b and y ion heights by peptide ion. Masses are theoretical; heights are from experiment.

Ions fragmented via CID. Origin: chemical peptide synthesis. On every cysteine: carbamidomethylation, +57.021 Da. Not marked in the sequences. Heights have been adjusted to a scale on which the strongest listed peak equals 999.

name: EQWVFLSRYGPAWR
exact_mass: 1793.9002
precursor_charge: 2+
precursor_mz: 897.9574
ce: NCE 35
Mz: [258.11,361.20,432.24,444.19,453.24,496.76,529.29,543.26,553.30,586.31,605.31,626.83,682.34,690.32,717.86,749.37,769.41,803.41,810.90,833.44,905.47,992.51,1046.54,1105.59,1209.61,1252.66,1266.63,1351.73,1363.68,1434.72,1537.81,1620.80,1665.86]
abundance: [27,30,11,90,4,10,101,37,20,185,2,41,6,29,8,322,110,32,9,999,7,38,194,28,49,34,86,9,10,64,4,156,1]
ion: ["b2","y2","y3","b3","y7 2+","y8 2+","y4","b4","y9 2+","y5","b9 2+","y10 2+","b11 2+","b5","b12 2+","y6","y12 2+","b6","b13 2+","y13 2+","y7","y8","b8","y9","b9","y10","b10","y11","b11","b12","y12","b13","y13"]

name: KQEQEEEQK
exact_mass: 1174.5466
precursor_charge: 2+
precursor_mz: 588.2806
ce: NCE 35
Mz: [275.17,331.65,386.20,404.21,514.26,515.23,533.26,643.30,662.30,772.35,790.36,901.39,919.40,1029.45,1047.46]
abundance: [181,195,628,204,190,255,204,103,410,130,225,999,527,374,850]
ion: ["y2","y5 2+","b3","y3","b4","b8 2+","y4","b5","y5","b6","y6","b7","y7","b8","y8"]

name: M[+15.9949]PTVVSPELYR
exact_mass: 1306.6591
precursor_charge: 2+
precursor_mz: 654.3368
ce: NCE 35
Mz: [245.10,338.18,339.18,346.14,432.23,445.21,451.27,532.29,544.28,580.82,631.31,677.36,728.36,764.39,857.41,863.46,962.53,970.49,1063.58,1133.55,1160.63]
abundance: [192,21,34,35,15,118,48,21,191,53,128,372,5,733,19,999,254,13,263,23,43]
ion: ["b2","y2","y5 2+","b3","y7 2+","b4","y3","y9 2+","b5","y10 2+","b6","y5","b7","y6","b8","y7","y8","b9","y9","b10","y10"]

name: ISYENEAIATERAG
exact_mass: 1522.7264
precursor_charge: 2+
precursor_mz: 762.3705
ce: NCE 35
Mz: [303.18,359.20,364.19,394.72,432.22,459.24,493.23,516.26,533.27,580.78,604.30,607.27,662.31,689.34,705.83,717.39,724.85,736.31,788.43,807.35,917.47,920.44,991.47,1031.51,1092.52,1160.55,1221.56,1323.62,1377.66,1410.65]
abundance: [67,9,7,1,149,14,36,8,430,13,999,50,193,315,40,338,202,68,324,113,112,223,131,195,35,78,29,36,1,16]
ion: ["y3","y7 2+","b3","y8 2+","y4","y9 2+","b4","y10 2+","y5","y11 2+","y6","b5","y12 2+","b12 2+","y13 2+","y7","b13 2+","b6","y8","b7","y9","b8","b9","y10","b10","y11","b11","y12","b12","y13"]

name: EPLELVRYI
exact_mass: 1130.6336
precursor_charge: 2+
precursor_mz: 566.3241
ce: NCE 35
Mz: [227.10,295.17,332.21,340.19,396.73,419.25,451.27,453.28,469.23,500.78,501.80,550.33,582.31,663.42,681.38,792.46,837.48,905.55,1000.55,1002.60]
abundance: [1,108,1,5,2,6,999,96,11,17,8,425,10,535,11,76,15,19,6,1]
ion: ["b2","y2","y5 2+","b3","y6 2+","b7 2+","y3","y7 2+","b4","b8 2+","y8 2+","y4","b5","y5","b6","y6","b7","y7","b8","y8"]

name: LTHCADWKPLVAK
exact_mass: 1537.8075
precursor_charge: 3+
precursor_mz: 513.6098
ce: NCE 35
Mz: [147.11,159.11,215.14,218.15,264.18,292.14,317.22,328.23,349.65,352.20,421.27,430.30,442.69,514.30,527.36,555.26,583.27,594.32,611.81,655.45,661.34,662.85,696.86,698.29,713.37,841.53,884.37,1012.47,1027.59,1187.62]
abundance: [4,7,28,18,12,2,14,19,7,17,999,12,440,3,280,6,42,131,17,61,32,536,63,403,125,33,61,5,5,3]
ion: ["y1","y3 2+","b2","y2","y5 2+","b5 2+","y3","y6 2+","b6 2+","b3","y7 2+","y4","b7 2+","y9 2+","y5","b9 2+","b5","y10 2+","b10 2+","y6","b11 2+","y11 2+","b12 2+","b6","y12 2+","y7","b7","b8","y9","y10"]

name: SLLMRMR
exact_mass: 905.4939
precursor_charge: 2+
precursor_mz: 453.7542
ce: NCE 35
Mz: [175.12,201.12,297.15,301.18,306.16,314.21,353.70,410.24,445.25,462.26,593.30,601.35,706.39,732.39,819.47]
abundance: [305,369,67,8,205,162,376,153,999,65,197,250,191,329,1]
ion: ["y1","b2","y4 2+","b5 2+","y2","b3","y5 2+","y6 2+","b4","y3","y4","b5","y5","b6","y6"]

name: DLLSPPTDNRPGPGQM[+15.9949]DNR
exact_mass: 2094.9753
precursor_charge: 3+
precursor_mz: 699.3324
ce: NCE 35
Mz: [202.60,229.12,276.12,289.16,340.15,342.20,404.19,417.18,429.23,494.22,526.29,555.28,572.27,623.34,629.29,632.32,679.28,680.85,686.80,709.36,724.39,737.33,773.39,785.85,834.38,839.41,846.90,877.90,890.38,904.42,934.44,953.46,961.44,987.43,1109.56,1143.53,1206.61,1263.63,1473.65]
abundance: [1,46,3,18,4,58,4,2,137,12,10,13,16,179,56,39,30,285,26,9,5,11,13,66,999,12,4,533,7,10,173,5,17,7,12,1,5,1,1]
ion: ["y3 2+","b2","y4 2+","y2","y5 2+","b3","y3","y7 2+","b4","y9 2+","b5","b10 2+","y10 2+","b6","y11 2+","b12 2+","y5","b13 2+","y12 2+","b14 2+","b7","y13 2+","b15 2+","y14 2+","y15 2+","b8","b16 2+","y16 2+","y8","b17 2+","y17 2+","b9","b18 2+","y9","b10","y10","b11","b12","y13"]

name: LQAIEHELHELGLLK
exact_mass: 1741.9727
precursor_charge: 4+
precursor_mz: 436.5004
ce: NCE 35
Mz: [130.60,147.11,215.65,242.15,260.20,270.50,272.20,308.20,313.19,346.69,351.21,373.28,396.90,400.87,426.27,430.30,438.57,439.91,457.57,461.79,467.75,477.60,495.27,526.31,532.96,536.28,543.97,555.31,594.84,600.80,657.35,659.36,672.43,685.86,692.37,715.90,742.40,751.42,809.49,821.42,922.57,934.50,1051.61,1071.56,1188.67,1370.71]
abundance: [66,127,26,979,279,1,27,4,107,67,5,43,202,253,19,65,2,67,144,8,14,6,4,127,136,292,999,22,336,179,31,593,311,430,23,229,594,45,44,11,17,27,14,2,1,1]
ion: ["y2 2+","y1","y4 2+","b2","y2","y7 3+","y5 2+","y8 3+","b3","b6 2+","y9 3+","y3","y10 3+","b10 3+","b4","y4","b11 3+","y11 3+","b12 3+","y8 2+","b8 2+","y12 3+","b13 3+","y9 2+","b14 3+","b9 2+","y14 3+","b5","y10 2+","b10 2+","b11 2+","y11 2+","y6","b12 2+","b6","y12 2+","b13 2+","y13 2+","y7","b7","y8","b8","y9","b9","y10","b12"]

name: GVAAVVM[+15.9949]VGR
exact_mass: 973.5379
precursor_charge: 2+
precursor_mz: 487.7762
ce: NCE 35
Mz: [157.10,175.12,228.13,232.14,289.16,299.17,331.21,338.69,374.21,398.24,409.73,459.27,478.24,497.31,577.31,644.34,676.38,743.41,747.42,800.43,818.46]
abundance: [52,89,159,230,2,279,196,31,45,735,469,15,507,121,999,146,399,210,196,118,147]
ion: ["b2","y1","b3","y2","y5 2+","b4","y3","y6 2+","y7 2+","b5","y8 2+","y9 2+","y4","b6","y5","b7","y6","b8","y7","b9","y8"]

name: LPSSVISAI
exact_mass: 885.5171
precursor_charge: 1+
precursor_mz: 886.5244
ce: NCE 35
Mz: [290.17,298.18,385.21,403.26,484.28,502.32,589.36,597.36,676.39,684.39,755.43,773.44]
abundance: [5,34,70,27,673,24,14,508,16,266,999,555]
ion: ["y3","b3","b4","y4","b5","y5","y6","b6","y7","b7","b8","y8"]

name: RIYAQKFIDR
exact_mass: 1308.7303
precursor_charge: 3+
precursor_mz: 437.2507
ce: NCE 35
Mz: [135.60,145.58,175.12,202.12,217.13,252.65,270.19,275.65,290.15,316.68,339.70,403.23,433.26,439.25,454.26,504.29,510.80,550.30,568.32,577.32,632.35,678.39,760.45,806.45,877.49,907.51,1040.55]
abundance: [1,1,244,2,8,17,38,134,157,11,115,470,8,1,145,359,43,999,249,70,519,155,143,5,2,1,3]
ion: ["b2 2+","y2 2+","y1","y3 2+","b3 2+","b4 2+","b2","y4 2+","y2","b5 2+","y5 2+","y3","b3","y7 2+","b7 2+","b4","b8 2+","y4","b9 2+","y9 2+","b5","y5","b6","y6","y7","b7","y8"]

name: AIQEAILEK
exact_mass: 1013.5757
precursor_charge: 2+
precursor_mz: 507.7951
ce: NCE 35
Mz: [147.11,185.13,276.16,287.18,313.19,351.71,389.24,415.73,442.23,472.28,502.32,513.27,573.36,626.35,702.40,739.43,830.46,868.48,943.55]
abundance: [9,148,70,1,122,1,217,999,71,54,46,36,143,102,351,61,636,73,1]
ion: ["y1","b2","y2","y5 2+","b3","y6 2+","y3","y7 2+","b4","y8 2+","y4","b5","y5","b6","y6","b7","y7","b8","y8"]